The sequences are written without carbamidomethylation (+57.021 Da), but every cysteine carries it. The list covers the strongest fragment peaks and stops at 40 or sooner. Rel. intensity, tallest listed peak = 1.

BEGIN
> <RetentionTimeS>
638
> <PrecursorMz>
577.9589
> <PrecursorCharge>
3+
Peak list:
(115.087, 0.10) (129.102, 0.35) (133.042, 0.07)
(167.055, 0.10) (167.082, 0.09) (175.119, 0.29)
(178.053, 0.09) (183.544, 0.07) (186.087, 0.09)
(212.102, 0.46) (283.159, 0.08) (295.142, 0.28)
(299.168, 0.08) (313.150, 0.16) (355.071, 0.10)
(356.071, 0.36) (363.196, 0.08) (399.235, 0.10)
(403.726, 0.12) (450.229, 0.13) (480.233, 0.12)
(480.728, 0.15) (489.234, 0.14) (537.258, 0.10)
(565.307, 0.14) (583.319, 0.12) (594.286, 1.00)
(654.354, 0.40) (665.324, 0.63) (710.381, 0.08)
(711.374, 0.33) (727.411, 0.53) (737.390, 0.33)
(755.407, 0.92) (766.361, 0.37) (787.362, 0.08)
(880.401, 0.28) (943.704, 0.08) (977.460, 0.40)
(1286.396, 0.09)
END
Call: RELPSATPNTAGSSSTR [confident, 99%]
Mods: none; Calculated monoisotopic mass: 1730.8547 Da; Share of listed intensity explained: 76%; Bond coverage: 12 of 16; Protein match: Protein MENT (MENT, Q9BUN1); Position in protein: 122-138
Peak labels: {"175.119": "y1 +R", "363.196": "y3 +ST", "450.229": "y4 +S", "537.258": "y5 +S", "594.286": "y6 +G", "665.324": "y7 +A", "766.361": "y8 +T", "880.401": "y9 +N", "977.460": "y10 +P", "489.234": "y10^2+", "399.235": "b3 +REL", "583.319": "b5 +PS", "654.354": "b6 +A", "755.407": "b7 +T", "480.233": "y10-H2O^2+", "480.728": "y10-NH3^2+", "565.307": "b5-H2O", "283.159": "b5-H2O^2+", "737.390": "b7-H2O", "727.411": "a7", "212.102": "internal PN", "295.142": "internal TPN-H2O", "313.150": "internal TPN"}

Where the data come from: The sample was prepared from Homo sapiens. Conditions of this sample: material: ejaculated spermatozoa. MS2 fragmentation method: HCD.